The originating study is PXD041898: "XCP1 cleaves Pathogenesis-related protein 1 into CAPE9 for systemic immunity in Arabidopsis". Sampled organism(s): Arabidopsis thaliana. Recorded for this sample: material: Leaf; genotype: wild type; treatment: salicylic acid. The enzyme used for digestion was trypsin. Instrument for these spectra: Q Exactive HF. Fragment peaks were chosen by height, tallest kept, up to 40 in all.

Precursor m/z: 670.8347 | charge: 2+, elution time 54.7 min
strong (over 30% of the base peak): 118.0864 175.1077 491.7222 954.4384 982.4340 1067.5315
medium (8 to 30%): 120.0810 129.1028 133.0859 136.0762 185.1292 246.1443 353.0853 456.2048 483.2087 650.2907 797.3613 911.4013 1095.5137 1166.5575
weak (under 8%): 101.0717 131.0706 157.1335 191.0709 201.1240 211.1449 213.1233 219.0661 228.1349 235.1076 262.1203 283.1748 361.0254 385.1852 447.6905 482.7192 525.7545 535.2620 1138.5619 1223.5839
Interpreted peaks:
101.0717  immonium Q
118.0864  y1
120.0810  immonium F
136.0762  immonium Y
157.1335  internal-AI-CO
175.1077  y2
185.1292  internal-AI
228.1349  y3-H2O
246.1443  y3
262.1203  internal-FN
447.6905  b7-NH3 2+
456.2048  b7 2+
482.7192  b8-H2O 2+
483.2087  b8-NH3 2+
491.7222  b8 2+
535.2620  b4
650.2907  b5
797.3613  b6
911.4013  b7
954.4384  a8
982.4340  b8
1067.5315  a9
1095.5137  b9
1138.5619  a10
1166.5575  b10
1223.5839  b11
Candidates, best first:
1. SRYQDFNAIAGV (very strong)
Theoretical neutral mass: 1339.6521 Da; Precursor error: +2.1 ppm; Share of listed intensity explained: 84%; Measured neutral mass: 1339.655 Da; Cleavage: one end was not made by the enzyme; Order not shown by the fragments: S1-Q4